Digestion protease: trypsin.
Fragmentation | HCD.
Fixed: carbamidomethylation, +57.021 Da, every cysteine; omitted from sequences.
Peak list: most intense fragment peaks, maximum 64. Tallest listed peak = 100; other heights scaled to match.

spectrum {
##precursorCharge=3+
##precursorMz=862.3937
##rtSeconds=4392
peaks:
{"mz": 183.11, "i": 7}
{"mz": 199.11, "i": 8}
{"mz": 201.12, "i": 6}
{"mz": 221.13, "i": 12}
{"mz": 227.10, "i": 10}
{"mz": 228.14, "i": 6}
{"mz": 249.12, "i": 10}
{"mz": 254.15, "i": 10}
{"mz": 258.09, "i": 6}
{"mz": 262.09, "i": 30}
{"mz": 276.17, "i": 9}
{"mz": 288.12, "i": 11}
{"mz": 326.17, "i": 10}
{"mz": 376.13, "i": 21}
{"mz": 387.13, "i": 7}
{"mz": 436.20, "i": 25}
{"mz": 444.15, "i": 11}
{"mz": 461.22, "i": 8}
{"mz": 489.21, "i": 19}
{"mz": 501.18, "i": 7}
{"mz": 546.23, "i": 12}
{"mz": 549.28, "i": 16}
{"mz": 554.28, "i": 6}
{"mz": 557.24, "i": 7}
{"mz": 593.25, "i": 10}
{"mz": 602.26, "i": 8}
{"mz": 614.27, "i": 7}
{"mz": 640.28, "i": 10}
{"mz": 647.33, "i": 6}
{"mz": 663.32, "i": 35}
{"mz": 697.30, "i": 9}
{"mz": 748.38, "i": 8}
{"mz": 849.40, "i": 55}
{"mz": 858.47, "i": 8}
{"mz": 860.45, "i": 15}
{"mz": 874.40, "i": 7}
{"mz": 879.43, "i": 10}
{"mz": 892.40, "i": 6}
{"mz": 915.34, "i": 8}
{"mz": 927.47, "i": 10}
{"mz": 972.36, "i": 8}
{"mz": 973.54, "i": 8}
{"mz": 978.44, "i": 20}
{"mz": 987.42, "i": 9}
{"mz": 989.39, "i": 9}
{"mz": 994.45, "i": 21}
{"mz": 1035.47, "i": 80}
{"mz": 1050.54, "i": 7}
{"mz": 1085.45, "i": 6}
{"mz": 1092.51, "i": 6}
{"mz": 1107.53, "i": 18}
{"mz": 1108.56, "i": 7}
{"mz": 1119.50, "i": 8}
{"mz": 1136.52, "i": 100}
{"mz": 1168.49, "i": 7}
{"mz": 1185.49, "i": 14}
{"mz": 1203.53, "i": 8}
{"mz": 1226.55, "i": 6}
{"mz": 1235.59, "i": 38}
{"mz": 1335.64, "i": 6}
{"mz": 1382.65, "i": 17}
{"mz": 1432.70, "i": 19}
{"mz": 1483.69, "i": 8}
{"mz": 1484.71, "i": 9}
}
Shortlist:
- TCNLGPCEGLTFVTGEWNLCTR (prob. 0.99)
PTMs: only the fixed ones; Chemical formula: C109H169N31O36S3; Monoisotopic mass: 2584.1509 Da; Error: +3.2 ppm; Matched intensity: 70%; Cleavages seen: 16 of 21; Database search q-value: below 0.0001; Stretches of unproven order: T1-C2, P6-G9, T21-R22
Fragment annotation: 276.17: y_2 +TR | 436.20: y_3 +C | 549.28: y_4 +L | 663.32: y_5 +N | 849.40: y_6 +W | 978.44: y_7 +E | 1035.47: y_8 +G | 1136.52: y_9 +T | 1235.59: y_10 +V | 1382.65: y_11 +F | 1483.69: y_12 +T | 262.09: b_2 +TC | 376.13: b_3 +N | 489.21: b_4 +L | 546.23: b_5 +G | 989.39: b_9 | 1203.53: b_11 +LT | 1119.50: y_9-NH3 | 915.34: b_8-NH3 | 972.36: b_9-NH3 | 1085.45: b_10-NH3 | 1185.49: b_11-H2O | 461.22: a_4 | 183.11: VT-H2O internal | 201.12: VT internal | 221.13: TF-CO internal | 228.14: NL internal | 249.12: TF internal | 258.09: PC internal | 288.12: TGE internal | 387.13: PCE internal | 444.15: GPCE internal | 557.24: PCEGL internal | 1484.71: y_12 isotope